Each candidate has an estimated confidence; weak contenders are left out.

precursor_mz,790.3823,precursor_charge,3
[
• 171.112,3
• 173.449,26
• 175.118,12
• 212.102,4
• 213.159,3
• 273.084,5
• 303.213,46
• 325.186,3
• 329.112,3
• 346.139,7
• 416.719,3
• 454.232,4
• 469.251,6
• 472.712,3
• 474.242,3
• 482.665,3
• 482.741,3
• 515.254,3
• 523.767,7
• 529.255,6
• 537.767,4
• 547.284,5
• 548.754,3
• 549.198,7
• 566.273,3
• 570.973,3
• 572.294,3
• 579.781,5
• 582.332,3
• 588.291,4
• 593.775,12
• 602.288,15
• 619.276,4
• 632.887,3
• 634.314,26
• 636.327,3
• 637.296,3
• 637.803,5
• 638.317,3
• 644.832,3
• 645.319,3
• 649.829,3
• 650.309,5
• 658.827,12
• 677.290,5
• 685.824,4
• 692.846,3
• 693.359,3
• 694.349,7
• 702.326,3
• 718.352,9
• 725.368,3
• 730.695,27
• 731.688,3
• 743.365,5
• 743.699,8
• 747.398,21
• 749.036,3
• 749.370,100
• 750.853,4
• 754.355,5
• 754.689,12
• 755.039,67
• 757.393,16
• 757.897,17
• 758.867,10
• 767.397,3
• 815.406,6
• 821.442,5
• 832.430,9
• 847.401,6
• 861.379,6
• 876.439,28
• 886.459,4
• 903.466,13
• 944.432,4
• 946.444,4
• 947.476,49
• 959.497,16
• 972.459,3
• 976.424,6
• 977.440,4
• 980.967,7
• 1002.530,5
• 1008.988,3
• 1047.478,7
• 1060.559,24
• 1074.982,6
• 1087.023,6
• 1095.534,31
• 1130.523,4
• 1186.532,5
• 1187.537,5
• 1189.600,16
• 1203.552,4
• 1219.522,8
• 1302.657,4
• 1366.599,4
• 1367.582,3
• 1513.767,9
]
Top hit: [Acetyl]-M[Oxidation]FDFEKPNIEIAEISEDKR
Est. probability: 99%
Modified residues: acetylation on the N-terminus and oxidation on M1 | Formula: C104H161N25O36S | Calculated monoisotopic mass: 2368.1257 Da | Backbone bonds with an ion: 12 of 18 | Protein's organism: Enterocloster citroniae | Measured neutral mass: 2368.125 Da
Ions assigned: 175.118 = y1; 303.213 = y2; 325.186 = int PNI; 474.242 = y8²⁺; 547.284 = y4; 634.314 = y5; 747.398 = y6; 757.393 = y13²⁺; 757.897 = y13²⁺ iso1; 821.442 = y14²⁺; 876.439 = y7; 947.476 = y8; 959.497 = y16²⁺; 1060.559 = y9; 1189.600 = y10; 1513.767 = y13

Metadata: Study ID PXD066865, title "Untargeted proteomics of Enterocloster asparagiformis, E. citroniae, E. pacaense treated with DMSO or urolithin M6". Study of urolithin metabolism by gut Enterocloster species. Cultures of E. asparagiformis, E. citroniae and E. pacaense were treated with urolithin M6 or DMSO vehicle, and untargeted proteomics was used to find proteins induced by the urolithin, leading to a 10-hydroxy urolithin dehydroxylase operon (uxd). Recorded for this sample: material: cell lysate; treatment: vehicle (DMSO); time: 4 h. The proteins underwent trypsin digestion. The instrument used was Orbitrap Fusion.